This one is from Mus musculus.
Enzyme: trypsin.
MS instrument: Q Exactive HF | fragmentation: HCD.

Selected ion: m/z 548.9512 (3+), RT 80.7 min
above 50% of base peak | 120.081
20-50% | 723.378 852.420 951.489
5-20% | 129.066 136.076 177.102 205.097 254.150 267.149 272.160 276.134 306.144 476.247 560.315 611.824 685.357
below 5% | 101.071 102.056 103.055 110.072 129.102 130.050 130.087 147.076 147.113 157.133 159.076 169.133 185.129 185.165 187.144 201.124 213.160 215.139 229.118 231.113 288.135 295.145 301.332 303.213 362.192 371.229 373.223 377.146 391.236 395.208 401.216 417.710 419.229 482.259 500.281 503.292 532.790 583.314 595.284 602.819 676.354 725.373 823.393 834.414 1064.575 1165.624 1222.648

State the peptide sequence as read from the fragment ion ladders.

A precursor at m/z 548.9512 with charge 3+ means a neutral mass of 1643.832 Da.

y ions: C-terminus first, starting mass water plus a proton (19.018):
y1 147.113: +128.095 = K
y2 303.213: +156.100 = R
y4 503.292: +200.079 = a gap consistent with A + E, or C + P
y5 560.315: +57.023 = G
y6 723.378: +163.063 = Y
y7 852.420: +129.042 = E
y8 951.489: +99.069 = V
y9 1064.575: +113.086 = L/I
y10 1165.624: +101.049 = T
y11 1222.648: +57.024 = G
Last y -> MH+ (whole peptide): 422.19 = a gap, not read here

b series, read from the N-terminus, beginning at a proton (1.007):
b ion 129.066: +128.059 = a gap consistent with Q, or A + G
b ion 276.134: +147.068 = F

The complement of y 1222.648 lies 147.06 from b 276.134: F

These steps get as far as [gap 128.059]FFGTLVEYG[gap 200.079]RK, leaving the gaps open. I and L are not distinguished.

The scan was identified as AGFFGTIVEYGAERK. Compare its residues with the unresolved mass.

Gap 128.059 -> AG (128.059)
Gap 200.079 -> AE (200.080)
Total: 1643.831 Da calculated, 1643.832 Da from the precursor.

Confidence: 99%
Interpreted peaks:
147.11: y1 +K
303.21: y2 +R
503.29: y4 +AE
560.32: y5 +G
723.38: y6 +Y
362.19: y6++
852.42: y7 +E
951.49: y8 +V
476.25: y8++
1064.58: y9 +I
532.79: y9++
1165.62: y10 +T
583.31: y10++
1222.65: y11 +G
611.82: y11++
685.36: y12++ +F
129.07: b2 +AG
276.13: b3 +F
129.10: y1-H2O
130.09: y1-NH3
834.41: y7-H2O
417.71: y7-H2O++
602.82: y11-H2O++
101.07: a2
159.08: int(GT)
177.10: int(GF-CO)
185.17: int(IV-CO)
187.14: int(TI-CO)
201.12: int(VE-CO)
205.10: int(GF)
213.16: int(IV)
215.14: int(TI)
229.12: int(VE)
254.15: int(GTI-H2O)
267.15: int(FF-CO)
272.16: int(GTI)
288.14: int(FGT-H2O)
295.15: int(FF)
306.14: int(FGT)
371.23: int(GTIV)
419.23: int(FGTI)
102.06: imm(E)
120.08: imm(F)
136.08: imm(Y)